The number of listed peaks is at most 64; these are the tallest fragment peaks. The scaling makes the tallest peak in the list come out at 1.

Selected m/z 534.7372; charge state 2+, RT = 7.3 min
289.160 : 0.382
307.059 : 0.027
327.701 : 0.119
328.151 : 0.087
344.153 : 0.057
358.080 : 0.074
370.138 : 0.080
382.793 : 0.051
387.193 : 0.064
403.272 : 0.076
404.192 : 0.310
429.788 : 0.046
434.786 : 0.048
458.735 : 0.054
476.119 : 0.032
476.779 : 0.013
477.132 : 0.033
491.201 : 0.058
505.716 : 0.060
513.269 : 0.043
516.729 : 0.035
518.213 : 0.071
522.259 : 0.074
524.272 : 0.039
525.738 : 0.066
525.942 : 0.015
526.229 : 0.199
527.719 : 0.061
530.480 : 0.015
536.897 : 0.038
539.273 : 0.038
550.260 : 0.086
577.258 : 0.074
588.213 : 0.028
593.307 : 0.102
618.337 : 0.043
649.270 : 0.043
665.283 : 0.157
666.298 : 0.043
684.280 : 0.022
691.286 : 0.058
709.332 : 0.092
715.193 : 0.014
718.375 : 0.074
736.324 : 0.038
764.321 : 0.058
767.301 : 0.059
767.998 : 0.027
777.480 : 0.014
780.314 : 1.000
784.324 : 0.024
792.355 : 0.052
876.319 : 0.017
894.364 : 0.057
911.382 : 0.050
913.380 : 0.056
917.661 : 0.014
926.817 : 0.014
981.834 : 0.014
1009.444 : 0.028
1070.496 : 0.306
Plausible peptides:
* RETYDDNR - 95%
Theoretical neutral mass: 1067.4632 Da
Intensity explained: 46%
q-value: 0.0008
Protein match: TonB-dependent outer membrane receptor (CCNA_01034, A0A0H3C8G9)
Residues: 662-669
Precursor neutral mass: 1067.460 Da
Residues whose order the peaks leave open: R1-T3
Fragment annotation: y2 (289.160); b3 (387.193); y3 (404.192); prec-H2O²⁺ (525.738); prec-NH3²⁺ (526.229); b4 (550.260); b5 (665.283); b6 (780.314); b7 (894.364)

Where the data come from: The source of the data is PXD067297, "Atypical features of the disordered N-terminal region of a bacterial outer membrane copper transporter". Origin (species): Caulobacter vibrioides NA1000. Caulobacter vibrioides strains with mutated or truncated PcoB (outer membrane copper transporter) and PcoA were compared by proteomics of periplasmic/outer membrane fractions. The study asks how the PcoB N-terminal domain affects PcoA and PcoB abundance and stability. Experimental condition: strain: NA1000; medium: PYE. Protein cleavage by trypsin. Analysis was carried out on timsTOF Pro.